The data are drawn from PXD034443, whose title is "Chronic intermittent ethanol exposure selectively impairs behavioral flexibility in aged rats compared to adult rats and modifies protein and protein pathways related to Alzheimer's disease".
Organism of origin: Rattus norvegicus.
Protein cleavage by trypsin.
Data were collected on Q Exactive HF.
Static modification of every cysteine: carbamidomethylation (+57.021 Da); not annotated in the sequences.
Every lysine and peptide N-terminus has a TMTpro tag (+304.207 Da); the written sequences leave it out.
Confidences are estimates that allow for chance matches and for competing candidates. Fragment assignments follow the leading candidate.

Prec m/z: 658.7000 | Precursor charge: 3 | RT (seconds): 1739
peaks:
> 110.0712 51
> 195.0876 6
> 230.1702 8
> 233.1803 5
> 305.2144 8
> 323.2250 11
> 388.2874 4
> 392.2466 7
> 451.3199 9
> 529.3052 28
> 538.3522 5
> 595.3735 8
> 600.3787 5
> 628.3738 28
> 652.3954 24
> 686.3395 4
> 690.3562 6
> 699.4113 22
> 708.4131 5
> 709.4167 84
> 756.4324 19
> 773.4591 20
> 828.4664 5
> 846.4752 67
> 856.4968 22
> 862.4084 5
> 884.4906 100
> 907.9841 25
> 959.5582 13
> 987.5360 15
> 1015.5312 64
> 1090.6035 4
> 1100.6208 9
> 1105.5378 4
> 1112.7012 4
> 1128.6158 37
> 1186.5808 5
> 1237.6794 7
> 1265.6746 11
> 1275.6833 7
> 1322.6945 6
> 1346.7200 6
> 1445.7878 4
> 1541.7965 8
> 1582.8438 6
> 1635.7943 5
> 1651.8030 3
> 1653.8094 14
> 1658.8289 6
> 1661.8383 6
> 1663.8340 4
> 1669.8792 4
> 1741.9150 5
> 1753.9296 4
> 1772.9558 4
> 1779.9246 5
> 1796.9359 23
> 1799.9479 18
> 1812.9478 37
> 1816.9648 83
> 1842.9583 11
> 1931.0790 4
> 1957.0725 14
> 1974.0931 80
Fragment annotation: 110.07 = imm(H), 195.09 = internal HG, 305.21 = tag ion, 392.25 = b1, 451.32 = y1, 529.31 = b2, 538.35 = y2, 595.37 = y3, 600.38 = a3, 628.37 = b3, 652.40 = y4, 690.36 = b11(2+), 699.41 = b4, 709.42 = y5, 756.43 = b5, 828.47 = y6-H2O, 846.48 = y6, 856.50 = a6, 884.49 = b6, 959.56 = y7, 987.54 = a7, 1015.53 = b7, 1090.60 = y8, 1100.62 = a8, 1128.62 = b8, 1237.68 = a9, 1265.67 = b9, 1275.68 = y10, 1322.69 = b10, 1346.72 = y11, 1445.79 = y12, 1582.84 = y13, 1974.09 = precursor
Putative IDs:
1) SHVAGQMLHGGGSK (near certain, 99%)
Mods: only the fixed ones | Share of listed intensity explained: 68% | Bond coverage: 13 of 13 | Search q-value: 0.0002 | Taxon: Rattus norvegicus | Measured neutral mass: 1973.078 Da | Residues the ladder does not order: none